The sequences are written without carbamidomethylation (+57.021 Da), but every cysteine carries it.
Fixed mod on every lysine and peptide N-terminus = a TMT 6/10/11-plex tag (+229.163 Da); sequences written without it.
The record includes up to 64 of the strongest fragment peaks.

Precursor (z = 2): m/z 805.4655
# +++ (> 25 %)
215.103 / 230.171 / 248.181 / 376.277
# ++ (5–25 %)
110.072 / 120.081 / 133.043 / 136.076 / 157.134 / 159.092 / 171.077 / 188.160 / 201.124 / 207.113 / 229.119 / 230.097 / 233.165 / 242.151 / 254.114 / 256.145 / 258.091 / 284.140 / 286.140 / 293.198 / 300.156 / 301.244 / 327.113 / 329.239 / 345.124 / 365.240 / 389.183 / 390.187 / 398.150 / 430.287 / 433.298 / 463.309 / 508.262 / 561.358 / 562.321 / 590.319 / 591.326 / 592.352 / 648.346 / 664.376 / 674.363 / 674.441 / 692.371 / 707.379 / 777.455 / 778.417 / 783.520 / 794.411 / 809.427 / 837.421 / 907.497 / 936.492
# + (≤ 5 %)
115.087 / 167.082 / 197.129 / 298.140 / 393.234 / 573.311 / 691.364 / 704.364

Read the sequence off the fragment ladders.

The precursor is at m/z 805.4655, its charge is 2+, and its neutral mass is 1608.916 Da.

From a start of water plus a proton (19.018), the y ions read from the C-terminal end:
y1 376.277: +357.259 = K(+229.16)
y2 433.298: +57.021 = G
y3 561.358: +128.060 = Q
y4 674.441: +113.083 = L/I
Remaining mass between the last y ion and MH+: 935.48 = a gap that this step does not resolve

b series, reading in from the N-terminus, initial value a proton (1.007):
b1 393.234: +392.227 = Y with the terminal +229.16
b2 508.262: +115.028 = tentatively D
b(n) 837.421: +329.159 = a gap that this step does not resolve
b(n) 936.492: +99.071 = V

Reading, N- to C-terminus: Y{115.028}{329.159}VLQGK (unresolved stretches are given as masses). L is written for L/I.

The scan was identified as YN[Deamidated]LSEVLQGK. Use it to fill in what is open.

- N[Deamidated]: calculated 115.027, observed 115.028
- LSE: calculated 329.159, observed 329.159
The whole peptide comes to 1608.913 Da, against 1608.916 measured.

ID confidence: 99%
Assignments: immonium Y (136.08), tag ion (230.17), a1 (365.24), y1 (376.28), b1 (393.23), y2 (433.30), b2 (508.26), y3 (561.36), y4 (674.44), a5 (809.43), b5 (837.42), b6 (936.49)